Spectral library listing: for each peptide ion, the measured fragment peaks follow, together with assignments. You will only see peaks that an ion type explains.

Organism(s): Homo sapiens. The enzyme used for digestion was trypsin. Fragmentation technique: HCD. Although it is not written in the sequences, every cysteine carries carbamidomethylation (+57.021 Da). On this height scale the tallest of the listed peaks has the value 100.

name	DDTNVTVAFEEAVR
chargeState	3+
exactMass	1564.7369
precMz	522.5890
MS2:
> 120.082 <100> = immonium F
> 158.093 <7> = y1-NH3
> 173.130 <17> = VT-CO internal
> 175.120 <45> = y1
> 191.118 <18> = AF-CO internal
> 201.125 <8> = VT internal
> 203.067 <11> = a2
> 216.099 <15> = TN internal
> 219.114 <9> = AF internal
> 231.063 <16> = b2
> 249.125 <16> = FE-CO internal
> 274.190 <10> = y2
> 277.120 <12> = FE internal
> 314.101 <5> = b3-H2O
> 345.226 <38> = y3
> 428.143 <8> = b4-H2O
> 446.155 <8> = b4
> 456.259 <7> = y4-H2O
> 474.269 <66> = y4
> 545.223 <14> = b5
> 585.302 <10> = y5-H2O
> 603.313 <63> = y5
> 628.262 <10> = b6-H2O
> 727.333 <10> = b7-H2O
> 750.382 <42> = y6
> 821.417 <31> = y7
Reliability: 99%